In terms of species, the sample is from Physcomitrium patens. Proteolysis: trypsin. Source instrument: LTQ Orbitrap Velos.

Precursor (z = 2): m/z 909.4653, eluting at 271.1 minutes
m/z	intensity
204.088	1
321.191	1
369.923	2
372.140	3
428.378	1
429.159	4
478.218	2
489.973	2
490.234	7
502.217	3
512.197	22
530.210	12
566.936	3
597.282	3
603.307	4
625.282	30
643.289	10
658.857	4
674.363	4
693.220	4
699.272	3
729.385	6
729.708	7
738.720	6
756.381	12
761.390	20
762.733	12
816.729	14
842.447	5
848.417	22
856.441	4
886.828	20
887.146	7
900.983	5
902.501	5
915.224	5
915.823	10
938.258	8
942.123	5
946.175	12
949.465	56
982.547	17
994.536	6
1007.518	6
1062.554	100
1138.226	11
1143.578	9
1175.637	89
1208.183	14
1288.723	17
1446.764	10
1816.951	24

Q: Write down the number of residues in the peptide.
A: Its length is 18 residues.

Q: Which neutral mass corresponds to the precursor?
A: First m/z − 1.00728, then × 2: 1816.916 Da.

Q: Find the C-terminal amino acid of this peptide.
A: R (arginine).

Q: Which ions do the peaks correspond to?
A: y5+ 490.234; y7+ +AI 674.363; y8+ +S 761.390; y9+ +S 848.417; y10+ +T 949.465; y11+ +L 1062.554; y12+ +I 1175.637; y13+ +L 1288.723; y15+ +GT 1446.764; b3+ +(+42.01)-AEE 372.140; b4+ +G 429.159; b5+ +T 530.210; b6+ +L 643.289; b7+ +I 756.381; b5-H2O+ 512.197; b6-H2O+ 625.282; a5+ 502.217

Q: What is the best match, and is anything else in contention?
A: (+42.01)-AEEGTLILTSSAISNGGR - 99%